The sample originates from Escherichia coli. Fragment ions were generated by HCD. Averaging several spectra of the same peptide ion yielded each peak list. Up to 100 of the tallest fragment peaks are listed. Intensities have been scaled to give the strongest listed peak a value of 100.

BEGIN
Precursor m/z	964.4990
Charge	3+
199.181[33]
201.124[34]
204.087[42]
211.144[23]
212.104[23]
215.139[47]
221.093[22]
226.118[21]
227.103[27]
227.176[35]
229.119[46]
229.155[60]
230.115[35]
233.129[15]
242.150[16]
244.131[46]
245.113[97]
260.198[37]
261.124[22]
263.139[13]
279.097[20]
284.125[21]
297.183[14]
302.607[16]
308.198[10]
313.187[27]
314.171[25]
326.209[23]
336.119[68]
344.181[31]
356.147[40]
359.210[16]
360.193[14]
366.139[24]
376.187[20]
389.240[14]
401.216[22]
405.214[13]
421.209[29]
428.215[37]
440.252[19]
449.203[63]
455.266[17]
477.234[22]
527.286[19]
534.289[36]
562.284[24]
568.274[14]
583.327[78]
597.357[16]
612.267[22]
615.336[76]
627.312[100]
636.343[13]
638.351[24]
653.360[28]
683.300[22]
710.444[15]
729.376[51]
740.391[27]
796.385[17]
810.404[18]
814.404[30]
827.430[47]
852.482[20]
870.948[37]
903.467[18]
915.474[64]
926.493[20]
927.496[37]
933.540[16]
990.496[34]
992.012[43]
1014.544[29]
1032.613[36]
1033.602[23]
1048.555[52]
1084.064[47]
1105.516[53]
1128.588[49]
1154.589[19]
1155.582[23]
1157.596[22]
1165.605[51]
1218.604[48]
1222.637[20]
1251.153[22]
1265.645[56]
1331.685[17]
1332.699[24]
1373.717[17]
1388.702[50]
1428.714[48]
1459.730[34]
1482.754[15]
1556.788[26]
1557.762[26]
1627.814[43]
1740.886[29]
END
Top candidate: IDYGLYALEILAQYHNVSVNPEEIK (near certain)
Elemental formula: C133H203N31O41
Theoretical neutral mass: 2890.4753 Da
Intensity explained: 40%
Bond coverage: 19 of 24
Ion assignments: 201.124 is a2, 229.119 is b2, 260.198 is y2, 313.187 is int(LAQ), 314.171 is int(ALE), 336.119 is int(DYG), 356.147 is int(PEE), 389.240 is y3, 405.214 is int(GLYA), 421.209 is a4, 449.203 is b4, 477.234 is int(YALE), 534.289 is a5, 562.284 is b5, 615.336 is y5, 729.376 is y6, 796.385 is b7, 814.404 is y14^2, 870.948 is y15^2, 915.474 is y8, 927.496 is y16^2, 992.012 is y17^2, 1014.544 is y9, 1048.555 is y18^2, 1084.064 is y19^2, 1128.588 is y10, 1165.605 is y20^2, 1265.645 is y11, 1428.714 is y12, 1556.788 is y13, 1627.814 is y14, 1740.886 is y15